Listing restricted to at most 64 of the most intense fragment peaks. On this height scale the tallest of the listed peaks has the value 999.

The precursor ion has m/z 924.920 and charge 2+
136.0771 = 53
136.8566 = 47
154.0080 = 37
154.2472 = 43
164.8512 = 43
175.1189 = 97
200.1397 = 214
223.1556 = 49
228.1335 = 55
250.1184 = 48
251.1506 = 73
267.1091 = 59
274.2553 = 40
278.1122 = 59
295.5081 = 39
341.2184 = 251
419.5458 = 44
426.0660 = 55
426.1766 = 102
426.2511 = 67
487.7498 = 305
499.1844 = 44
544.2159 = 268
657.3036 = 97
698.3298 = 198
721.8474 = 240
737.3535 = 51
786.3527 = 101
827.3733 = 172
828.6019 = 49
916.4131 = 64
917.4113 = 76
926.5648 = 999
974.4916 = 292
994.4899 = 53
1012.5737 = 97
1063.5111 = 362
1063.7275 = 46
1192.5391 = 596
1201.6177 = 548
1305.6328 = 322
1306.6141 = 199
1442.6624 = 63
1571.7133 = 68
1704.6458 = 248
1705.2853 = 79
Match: NYEHIEHVEMYTQR (confidence 99%)
Elemental formula: C80H117N23O26S
Explained intensity: 40%
Protein: Larval serum protein 2 (Lsp2, Q24388)
Taxon: Drosophila melanogaster
Observed mass: 1847.825 Da
Termini: one end was not made by the enzyme
Order taken from the database: N1-Y2, H7-V8, M10-Q13
Explained peaks: 175.1189 y1, 698.3298 y5, 827.3733 y6, 1063.5111 y8, 1192.5391 y9, 1305.6328 y10, 1442.6624 y11, 721.8474 y11^2, 1571.7133 y12, 278.1122 b2, 544.2159 b4, 657.3036 b5, 786.3527 b6, 250.1184 a2, 916.4131 precursor-17^2, 136.0771 imm Y

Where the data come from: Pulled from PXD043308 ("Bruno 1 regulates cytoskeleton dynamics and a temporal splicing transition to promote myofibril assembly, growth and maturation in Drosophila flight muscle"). Source species: Drosophila melanogaster. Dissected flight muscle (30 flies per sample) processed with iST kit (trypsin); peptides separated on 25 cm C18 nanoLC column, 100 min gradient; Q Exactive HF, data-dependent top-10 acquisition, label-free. Recorded for this sample: material: flight muscle. Peptides were generated by digestion with trypsin. Which instrument and fragmentation? Q Exactive HF and HCD.